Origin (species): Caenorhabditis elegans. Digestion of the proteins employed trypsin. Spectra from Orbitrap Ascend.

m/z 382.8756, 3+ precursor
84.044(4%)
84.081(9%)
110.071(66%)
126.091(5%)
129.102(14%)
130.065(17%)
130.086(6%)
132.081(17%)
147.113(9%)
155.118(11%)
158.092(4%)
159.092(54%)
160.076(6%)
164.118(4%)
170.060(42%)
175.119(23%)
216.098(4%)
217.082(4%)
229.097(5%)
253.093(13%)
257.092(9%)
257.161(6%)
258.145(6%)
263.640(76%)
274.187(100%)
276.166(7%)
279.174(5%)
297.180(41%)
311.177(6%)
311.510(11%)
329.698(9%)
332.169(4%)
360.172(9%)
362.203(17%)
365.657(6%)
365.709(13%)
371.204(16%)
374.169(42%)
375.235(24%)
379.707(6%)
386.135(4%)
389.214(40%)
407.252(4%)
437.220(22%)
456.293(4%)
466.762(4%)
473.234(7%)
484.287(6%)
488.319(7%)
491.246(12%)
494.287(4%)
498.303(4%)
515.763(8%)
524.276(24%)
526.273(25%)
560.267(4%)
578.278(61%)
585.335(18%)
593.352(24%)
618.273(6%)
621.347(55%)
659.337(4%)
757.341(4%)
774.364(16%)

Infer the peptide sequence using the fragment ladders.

The precursor appears at m/z 382.8756 with charge 3+; its neutral mass is 1145.605 Da.

y ladder as read from the C-terminus, with water plus a proton (19.018) as the base:
y1 175.119: +156.101 = R
y2 274.187: +99.068 = V
y3 389.214: +115.027 = D
y4 526.273: +137.059 = H
What remains between the final y ion and the whole peptide (MH+)? 620.34 = an unresolved gap

b series | from N-terminus | start H+ (1.007):
b ion 371.204: +370.197 = an unresolved gap
b ion 484.287: +113.083 = L/I
b ion 621.347: +137.060 = H

Combined: (370.197 Da)LHHDVR. These steps give only the mass of each gap. I and L are not distinguished.

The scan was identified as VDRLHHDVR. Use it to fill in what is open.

The gap of 370.197 is VDR, calculated 370.196.
Total: 1145.605 Da calculated, 1145.605 Da from the precursor.

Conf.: 0.99
Fragment ions: 175.119 y1; 274.187 y2; 389.214 y3; 526.273 y4; 263.640 y4^2; 332.169 y5^2; 466.762 y7^2; 311.510 y7^3; 524.276 y8^2; 371.204 b3; 484.287 b4; 621.347 b5; 311.177 b5^2; 379.707 b6^2; 437.220 b7^2; 158.092 y1-17; 257.161 y2-17; 515.763 y8-17^2; 456.293 a4; 593.352 a5; 253.093 internal HD; 407.252 internal RLH; 110.071 imm. H